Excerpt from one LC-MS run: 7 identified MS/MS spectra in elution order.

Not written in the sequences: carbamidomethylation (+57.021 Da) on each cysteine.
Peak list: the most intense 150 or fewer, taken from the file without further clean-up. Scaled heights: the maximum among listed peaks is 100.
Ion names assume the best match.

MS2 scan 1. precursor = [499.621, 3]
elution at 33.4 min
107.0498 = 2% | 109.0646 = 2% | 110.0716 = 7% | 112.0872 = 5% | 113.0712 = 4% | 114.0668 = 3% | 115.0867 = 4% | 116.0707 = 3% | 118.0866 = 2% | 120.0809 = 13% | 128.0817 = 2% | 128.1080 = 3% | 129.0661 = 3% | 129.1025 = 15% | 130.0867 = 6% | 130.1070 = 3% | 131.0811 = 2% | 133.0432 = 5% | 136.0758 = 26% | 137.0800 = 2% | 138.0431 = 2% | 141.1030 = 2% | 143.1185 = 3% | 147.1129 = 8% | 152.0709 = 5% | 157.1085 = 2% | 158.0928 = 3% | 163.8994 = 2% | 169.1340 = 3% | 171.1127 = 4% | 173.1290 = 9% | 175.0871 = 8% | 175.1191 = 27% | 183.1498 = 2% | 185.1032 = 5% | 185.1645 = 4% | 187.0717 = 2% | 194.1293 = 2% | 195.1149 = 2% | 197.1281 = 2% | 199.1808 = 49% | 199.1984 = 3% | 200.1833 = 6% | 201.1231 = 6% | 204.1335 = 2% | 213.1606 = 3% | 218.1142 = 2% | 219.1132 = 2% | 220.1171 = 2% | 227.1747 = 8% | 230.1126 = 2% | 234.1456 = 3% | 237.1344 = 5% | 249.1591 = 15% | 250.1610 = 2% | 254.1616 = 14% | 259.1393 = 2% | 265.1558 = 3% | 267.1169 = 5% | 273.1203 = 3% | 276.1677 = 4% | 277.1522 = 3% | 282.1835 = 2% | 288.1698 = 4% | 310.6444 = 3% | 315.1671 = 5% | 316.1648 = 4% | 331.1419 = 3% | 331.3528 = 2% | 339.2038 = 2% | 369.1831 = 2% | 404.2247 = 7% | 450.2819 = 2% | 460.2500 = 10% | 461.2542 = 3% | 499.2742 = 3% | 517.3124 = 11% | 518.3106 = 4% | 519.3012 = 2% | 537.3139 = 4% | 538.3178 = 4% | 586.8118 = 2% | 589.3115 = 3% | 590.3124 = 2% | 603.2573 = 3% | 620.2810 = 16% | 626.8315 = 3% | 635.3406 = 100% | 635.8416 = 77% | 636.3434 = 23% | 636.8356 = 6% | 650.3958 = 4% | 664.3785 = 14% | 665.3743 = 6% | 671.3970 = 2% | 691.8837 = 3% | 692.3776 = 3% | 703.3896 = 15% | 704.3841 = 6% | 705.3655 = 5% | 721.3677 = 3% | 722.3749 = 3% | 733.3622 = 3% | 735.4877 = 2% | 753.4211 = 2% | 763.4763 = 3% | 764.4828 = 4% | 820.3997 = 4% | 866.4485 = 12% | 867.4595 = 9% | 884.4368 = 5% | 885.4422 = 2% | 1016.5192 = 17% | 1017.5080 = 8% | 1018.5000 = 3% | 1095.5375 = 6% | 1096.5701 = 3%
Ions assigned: 112.0872 (Imm-R-NH3); 133.0432 (Imm-C(cam)); 157.1085 (y1-H2O); 158.0928 (y1-NH3); 175.1191 (y1); 199.1808 (a2); 200.1833 (a2 iso1); 227.1747 (b2); 273.1203 (y2-NH3); 310.6444 (y5(2+)); 331.1419 (int(ICG)); 450.2819 (int(PRPV)); 460.2500 (y4); 461.2542 (y4 iso1); 537.3139 (int(PRPVS)); 538.3178 (int(PRPVS) iso1); 586.8118 (y10(2+)); 603.2573 (y5-NH3); 620.2810 (y5); 626.8315 (y11-NH3(2+)); 635.3406 (y11(2+)); 635.8416 (y11(2+) iso1); 636.3434 (y11(2+) iso2); 650.3958 (int(PRPVSI)); 691.8837 (y12(2+)); 733.3622 (y6); 735.4877 (a7); 763.4763 (b7); 764.4828 (b7 iso1); 820.3997 (y7); 1016.5192 (y9)
Assignment: LLPRPVSICGIDR at M+1
Assignment confidence: 99%
PTMs: only the fixed ones | Calculated monoisotopic mass: 1494.8341 Da | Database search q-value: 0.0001

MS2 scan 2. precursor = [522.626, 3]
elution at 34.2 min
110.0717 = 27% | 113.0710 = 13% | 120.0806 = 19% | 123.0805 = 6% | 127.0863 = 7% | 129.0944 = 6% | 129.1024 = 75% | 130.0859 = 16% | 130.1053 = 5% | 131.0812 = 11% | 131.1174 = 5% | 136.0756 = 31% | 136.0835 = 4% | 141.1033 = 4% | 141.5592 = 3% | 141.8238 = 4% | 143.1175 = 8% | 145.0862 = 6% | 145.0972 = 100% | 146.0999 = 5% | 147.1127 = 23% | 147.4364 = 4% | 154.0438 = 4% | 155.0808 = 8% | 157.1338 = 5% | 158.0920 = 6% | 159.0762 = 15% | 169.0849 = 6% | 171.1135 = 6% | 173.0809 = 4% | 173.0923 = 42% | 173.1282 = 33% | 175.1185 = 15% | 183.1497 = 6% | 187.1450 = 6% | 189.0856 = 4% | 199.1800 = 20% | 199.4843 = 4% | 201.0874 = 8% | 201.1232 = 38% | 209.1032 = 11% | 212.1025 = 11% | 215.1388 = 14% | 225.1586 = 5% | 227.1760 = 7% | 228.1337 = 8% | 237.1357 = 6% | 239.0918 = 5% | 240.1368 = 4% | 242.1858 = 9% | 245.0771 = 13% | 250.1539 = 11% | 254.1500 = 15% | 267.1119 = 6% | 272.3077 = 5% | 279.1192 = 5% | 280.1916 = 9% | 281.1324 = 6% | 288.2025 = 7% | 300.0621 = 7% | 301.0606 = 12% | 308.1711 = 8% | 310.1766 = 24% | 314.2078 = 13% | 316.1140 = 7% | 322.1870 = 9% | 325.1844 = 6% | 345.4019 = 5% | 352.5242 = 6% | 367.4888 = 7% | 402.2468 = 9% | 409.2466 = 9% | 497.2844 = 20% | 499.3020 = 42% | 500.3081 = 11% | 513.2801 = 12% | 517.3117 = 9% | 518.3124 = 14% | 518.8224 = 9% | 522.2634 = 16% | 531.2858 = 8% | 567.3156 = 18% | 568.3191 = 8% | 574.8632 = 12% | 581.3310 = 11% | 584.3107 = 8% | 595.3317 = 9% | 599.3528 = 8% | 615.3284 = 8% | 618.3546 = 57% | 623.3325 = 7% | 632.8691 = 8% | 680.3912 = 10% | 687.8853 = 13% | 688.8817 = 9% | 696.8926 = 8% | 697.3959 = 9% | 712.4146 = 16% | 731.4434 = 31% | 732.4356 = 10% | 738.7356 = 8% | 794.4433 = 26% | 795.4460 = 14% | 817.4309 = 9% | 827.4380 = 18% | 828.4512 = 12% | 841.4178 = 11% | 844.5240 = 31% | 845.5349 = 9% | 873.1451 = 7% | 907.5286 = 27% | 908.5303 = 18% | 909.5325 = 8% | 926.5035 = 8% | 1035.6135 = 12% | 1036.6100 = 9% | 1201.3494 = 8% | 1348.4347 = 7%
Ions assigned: 129.1024 (y1-H2O); 130.0859 (y1-NH3); 130.1053 (y1-H2O iso1); 136.0756 (Imm-Y); 145.0972 (a2); 146.0999 (a2 iso1); 147.1127 (y1); 155.0808 (b2-H2O); 173.0923 (b2); 310.1766 (y2); 316.1140 (int(AED)); 409.2466 (y3); 518.3124 (y9(2+)); 567.3156 (y5); 568.3191 (y5 iso1); 574.8632 (y10(2+)); 680.3912 (y6); 687.8853 (y12-H2O(2+)); 696.8926 (y12(2+)); 697.3959 (y12(2+) iso1); 794.4433 (y7); 795.4460 (y7 iso1); 907.5286 (y8); 908.5303 (y8 iso1); 909.5325 (y8 iso2); 1035.6135 (y9); 1036.6100 (y9 iso1)
Assignment: TAEDIKINIGTVYK at M+1
Assignment confidence: 99%
PTMs: none | Calculated monoisotopic mass: 1563.8508 Da | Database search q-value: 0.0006

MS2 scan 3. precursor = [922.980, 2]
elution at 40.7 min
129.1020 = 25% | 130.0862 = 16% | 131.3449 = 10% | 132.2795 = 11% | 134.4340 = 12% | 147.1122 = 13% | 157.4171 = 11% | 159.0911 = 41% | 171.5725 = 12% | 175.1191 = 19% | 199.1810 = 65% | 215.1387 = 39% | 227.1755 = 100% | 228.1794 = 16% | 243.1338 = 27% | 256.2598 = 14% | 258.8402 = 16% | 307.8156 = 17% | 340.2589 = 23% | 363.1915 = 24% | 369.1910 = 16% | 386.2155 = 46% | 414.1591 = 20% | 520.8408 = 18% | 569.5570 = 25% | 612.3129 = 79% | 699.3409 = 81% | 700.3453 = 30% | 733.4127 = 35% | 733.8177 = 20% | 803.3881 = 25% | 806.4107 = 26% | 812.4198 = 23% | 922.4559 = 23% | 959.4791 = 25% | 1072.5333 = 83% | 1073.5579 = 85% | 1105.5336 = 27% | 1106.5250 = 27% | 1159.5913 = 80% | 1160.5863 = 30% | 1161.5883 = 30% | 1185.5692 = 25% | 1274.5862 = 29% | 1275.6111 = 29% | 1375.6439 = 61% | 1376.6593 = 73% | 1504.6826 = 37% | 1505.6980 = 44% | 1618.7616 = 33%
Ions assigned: 175.1191 (y1); 199.1810 (a2); 215.1387 (int(LE-CO)); 227.1755 (b2); 228.1794 (b2 iso1); 243.1338 (int(LE)); 340.2589 (b3); 369.1910 (y3-NH3); 386.2155 (y3); 612.3129 (y5); 699.3409 (y6); 700.3453 (y6 iso1); 812.4198 (y7); 1072.5333 (y9); 1159.5913 (y10); 1160.5863 (y10 iso1); 1161.5883 (y10 iso2); 1274.5862 (y11); 1375.6439 (y12); 1504.6826 (y13); 1505.6980 (y13 iso1)
Assignment: ILLETDSPYLSPEPNR at M+1
Assignment confidence: 99%
PTMs: none | Calculated monoisotopic mass: 1842.9363 Da | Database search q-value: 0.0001

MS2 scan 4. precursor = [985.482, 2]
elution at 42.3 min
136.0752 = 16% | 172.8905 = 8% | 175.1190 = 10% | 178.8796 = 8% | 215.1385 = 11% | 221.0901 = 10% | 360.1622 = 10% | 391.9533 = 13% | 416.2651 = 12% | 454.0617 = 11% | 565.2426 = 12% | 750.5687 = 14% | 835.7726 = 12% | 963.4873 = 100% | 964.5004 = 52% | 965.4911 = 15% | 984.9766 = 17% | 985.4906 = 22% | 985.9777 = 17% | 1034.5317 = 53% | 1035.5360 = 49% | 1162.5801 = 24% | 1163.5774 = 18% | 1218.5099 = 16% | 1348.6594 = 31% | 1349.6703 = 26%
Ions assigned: 136.0752 (Imm-Y); 175.1190 (y1); 215.1385 (int(IT)); 221.0901 (int(GY)); 416.2651 (y3); 963.4873 (y8); 984.9766 (parent(2+)); 1034.5317 (y9); 1035.5360 (y9 iso1); 1162.5801 (y10); 1163.5774 (y10 iso1); 1348.6594 (y11); 1349.6703 (y11 iso1)
Assignment: GITGYEWQAPYTADQIR at M+1
Assignment confidence: 90%
PTMs: none | Calculated monoisotopic mass: 1967.9377 Da | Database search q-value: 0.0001

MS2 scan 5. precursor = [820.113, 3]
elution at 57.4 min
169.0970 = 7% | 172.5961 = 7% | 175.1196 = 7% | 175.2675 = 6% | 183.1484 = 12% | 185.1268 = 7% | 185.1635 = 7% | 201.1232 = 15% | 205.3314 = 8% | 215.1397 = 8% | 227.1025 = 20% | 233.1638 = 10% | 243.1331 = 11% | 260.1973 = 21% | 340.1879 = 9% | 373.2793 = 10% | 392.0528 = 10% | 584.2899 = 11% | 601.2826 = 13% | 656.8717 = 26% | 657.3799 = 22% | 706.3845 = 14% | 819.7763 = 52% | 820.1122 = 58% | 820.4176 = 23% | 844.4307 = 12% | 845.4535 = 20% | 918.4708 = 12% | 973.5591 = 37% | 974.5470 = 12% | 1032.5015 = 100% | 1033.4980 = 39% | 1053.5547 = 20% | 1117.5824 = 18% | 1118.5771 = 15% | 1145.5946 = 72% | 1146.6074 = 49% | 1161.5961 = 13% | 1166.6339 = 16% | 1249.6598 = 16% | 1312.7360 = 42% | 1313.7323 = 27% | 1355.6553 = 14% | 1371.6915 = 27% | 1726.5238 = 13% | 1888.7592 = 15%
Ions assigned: 201.1232 (a2); 215.1397 (int(LE-CO)); 227.1025 (int(PE)); 243.1331 (int(LE)); 260.1973 (y2); 340.1879 (int(ELP)); 373.2793 (y3); 656.8717 (y11(2+)); 819.7763 (parent(3+)); 820.1122 (parent(3+) iso1); 845.4535 (y7); 973.5591 (y8); 1032.5015 (b8); 1033.4980 (b8 iso1); 1145.5946 (b9); 1146.6074 (b9 iso1); 1312.7360 (y11); 1313.7323 (y11 iso1); 1371.6915 (b11)
Assignment: DIRLEEFELPEIKEDEVLLK at M+1
Assignment confidence: 90%
PTMs: none | Calculated monoisotopic mass: 2456.3050 Da | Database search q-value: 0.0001

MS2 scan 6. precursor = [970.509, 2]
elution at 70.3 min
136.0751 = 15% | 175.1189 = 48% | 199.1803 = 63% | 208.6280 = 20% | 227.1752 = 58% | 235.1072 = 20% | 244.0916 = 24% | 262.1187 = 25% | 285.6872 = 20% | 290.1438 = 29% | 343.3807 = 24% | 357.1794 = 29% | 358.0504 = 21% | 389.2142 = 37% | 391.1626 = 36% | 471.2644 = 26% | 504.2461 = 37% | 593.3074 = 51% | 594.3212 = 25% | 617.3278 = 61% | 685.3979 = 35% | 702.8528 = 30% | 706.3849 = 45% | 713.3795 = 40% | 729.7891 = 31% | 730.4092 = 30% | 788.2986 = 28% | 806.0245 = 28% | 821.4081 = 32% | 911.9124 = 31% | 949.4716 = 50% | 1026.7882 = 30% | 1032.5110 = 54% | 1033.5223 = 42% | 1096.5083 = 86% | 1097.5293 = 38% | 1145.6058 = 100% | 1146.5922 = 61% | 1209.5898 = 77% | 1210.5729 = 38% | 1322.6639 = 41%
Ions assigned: 175.1189 (y1); 199.1803 (a2); 227.1752 (b2); 244.0916 (int(NE)); 262.1187 (int(FN)); 290.1438 (y2); 389.2142 (y3); 391.1626 (int(FNE)); 471.2644 (b4-NH3); 504.2461 (int(LFNE)); 593.3074 (y5); 617.3278 (b5); 706.3849 (y6); 713.3795 (b6-NH3); 730.4092 (b6); 821.4081 (y7); 949.4716 (y8); 1032.5110 (y9-CH4SO); 1033.5223 (y9-CH4SO iso1); 1096.5083 (y9); 1209.5898 (y10); 1322.6639 (y11)
Assignment: ILFNEIIM[Oxidation]QDLGFVDR at M+1
Assignment confidence: 99%
PTMs: oxidation on M8 | Calculated monoisotopic mass: 1937.9921 Da | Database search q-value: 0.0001

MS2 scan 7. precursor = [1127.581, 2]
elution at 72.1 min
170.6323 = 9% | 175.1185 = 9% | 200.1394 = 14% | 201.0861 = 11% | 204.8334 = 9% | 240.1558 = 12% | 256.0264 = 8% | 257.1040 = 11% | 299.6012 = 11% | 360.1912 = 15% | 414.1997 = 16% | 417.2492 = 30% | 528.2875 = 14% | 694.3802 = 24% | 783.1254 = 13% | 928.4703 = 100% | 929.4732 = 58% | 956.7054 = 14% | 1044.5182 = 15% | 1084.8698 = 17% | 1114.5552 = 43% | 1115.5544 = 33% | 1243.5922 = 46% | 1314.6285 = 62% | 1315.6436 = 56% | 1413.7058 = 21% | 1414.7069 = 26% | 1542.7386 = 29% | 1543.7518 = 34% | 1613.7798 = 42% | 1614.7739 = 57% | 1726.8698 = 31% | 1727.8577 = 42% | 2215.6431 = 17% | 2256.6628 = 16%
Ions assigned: 175.1185 (y1); 201.0861 (b2); 414.1997 (b4); 417.2492 (y3); 694.3802 (b7-NH3); 928.4703 (y8); 929.4732 (y8 iso1); 1114.5552 (y9); 1115.5544 (y9 iso1); 1243.5922 (y10); 1314.6285 (y11); 1413.7058 (y12); 1414.7069 (y12 iso1); 1542.7386 (y13); 1543.7518 (y13 iso1); 1613.7798 (y14); 1614.7739 (y14 iso1); 1726.8698 (y15)
Assignment: EAVNILAEVAEWPGEIDLER at M+1
Assignment confidence: 98%
PTMs: none | Calculated monoisotopic mass: 2252.1325 Da | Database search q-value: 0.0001

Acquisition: The study covers Anaerostipes caccae and Pseudoramibacter alactolyticus. The sample: material: cells; time: mid-exponential phase. Cleavage enzyme: trypsin. Recorded with HCD fragmentation (instrument: Q Exactive).